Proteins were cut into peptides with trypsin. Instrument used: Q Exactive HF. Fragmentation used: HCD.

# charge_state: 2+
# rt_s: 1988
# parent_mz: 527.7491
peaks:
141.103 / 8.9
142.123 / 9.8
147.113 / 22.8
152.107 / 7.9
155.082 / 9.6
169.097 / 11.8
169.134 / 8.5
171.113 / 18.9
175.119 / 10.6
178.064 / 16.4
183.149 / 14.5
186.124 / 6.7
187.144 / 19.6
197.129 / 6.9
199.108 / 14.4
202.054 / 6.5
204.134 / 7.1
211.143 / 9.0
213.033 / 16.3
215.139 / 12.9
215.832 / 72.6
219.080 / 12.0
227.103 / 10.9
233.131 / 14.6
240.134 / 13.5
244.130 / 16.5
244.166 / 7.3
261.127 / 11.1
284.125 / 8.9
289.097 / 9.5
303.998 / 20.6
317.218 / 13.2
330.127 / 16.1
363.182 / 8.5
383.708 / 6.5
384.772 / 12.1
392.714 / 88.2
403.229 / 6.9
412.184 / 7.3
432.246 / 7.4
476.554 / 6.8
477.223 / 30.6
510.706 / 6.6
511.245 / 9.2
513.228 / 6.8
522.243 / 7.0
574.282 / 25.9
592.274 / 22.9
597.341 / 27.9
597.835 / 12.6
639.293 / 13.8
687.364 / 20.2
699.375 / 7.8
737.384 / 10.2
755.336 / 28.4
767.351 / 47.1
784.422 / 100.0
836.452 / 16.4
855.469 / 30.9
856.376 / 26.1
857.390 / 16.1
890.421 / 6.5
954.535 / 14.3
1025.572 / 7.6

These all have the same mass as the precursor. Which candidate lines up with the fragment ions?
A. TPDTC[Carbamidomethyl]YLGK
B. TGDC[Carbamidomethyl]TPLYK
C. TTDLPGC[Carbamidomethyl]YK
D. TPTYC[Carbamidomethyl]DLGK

TPTYC[Carbamidomethyl]DLGK, listed as D. The number of matched b and y ions is 6 for A, 2 for B, 2 for C and 9 for D.

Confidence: 0.99
Peak labels:
147.113  y1
171.113  a2
186.124  y2-H2O
199.108  b2
204.134  y2
317.218  y3
432.246  y4
477.223  y8++
592.274  y5
755.336  y6
856.376  y7